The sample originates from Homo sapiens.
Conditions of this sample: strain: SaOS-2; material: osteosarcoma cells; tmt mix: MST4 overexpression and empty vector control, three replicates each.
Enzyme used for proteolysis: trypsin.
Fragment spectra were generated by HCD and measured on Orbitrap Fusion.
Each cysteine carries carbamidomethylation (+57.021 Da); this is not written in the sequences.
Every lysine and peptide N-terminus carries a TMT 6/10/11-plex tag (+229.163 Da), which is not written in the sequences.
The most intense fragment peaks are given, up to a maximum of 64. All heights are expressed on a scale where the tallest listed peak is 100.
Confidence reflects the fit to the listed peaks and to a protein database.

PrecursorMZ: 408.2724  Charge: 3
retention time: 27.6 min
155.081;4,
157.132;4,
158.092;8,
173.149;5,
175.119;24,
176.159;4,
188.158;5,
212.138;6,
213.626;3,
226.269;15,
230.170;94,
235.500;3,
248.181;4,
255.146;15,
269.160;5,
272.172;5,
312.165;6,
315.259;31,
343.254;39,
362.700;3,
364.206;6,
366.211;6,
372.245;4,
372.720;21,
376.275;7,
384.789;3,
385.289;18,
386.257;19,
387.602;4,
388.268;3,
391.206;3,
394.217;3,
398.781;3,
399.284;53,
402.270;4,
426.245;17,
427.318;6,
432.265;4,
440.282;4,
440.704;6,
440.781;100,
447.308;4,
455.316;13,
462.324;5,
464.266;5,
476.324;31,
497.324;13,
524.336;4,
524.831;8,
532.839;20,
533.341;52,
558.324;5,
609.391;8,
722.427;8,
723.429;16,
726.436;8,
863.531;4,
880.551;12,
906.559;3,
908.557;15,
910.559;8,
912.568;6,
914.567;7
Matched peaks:
| m/z | ion |
|---|---|
| 155.08 | int(PG) |
| 158.09 | y1-NH3+ |
| 175.12 | y1+ |
| 213.63 | y4++ |
| 230.17 | cleaved tag |
| 255.15 | y2-NH3+ |
| 272.17 | y2+ |
| 312.17 | y3-NH3+ |
| 315.26 | a1+ |
| 343.25 | b1+ |
| 399.28 | b3++ |
| 402.27 | prec-H2O+++ |
| 426.25 | y4+ |
| 432.27 | y6-NH3++ |
| 440.78 | y6++ |
| 455.32 | int(PK) |
| 476.32 | b5++ |
| 609.39 | int(PKPG) |
| 863.53 | y6-NH3+ |
| 880.55 | y6+ |
Potential peptides:
1) IPKPGPR [fair, 75%]
Precursor neutral mass: 1221.795 Da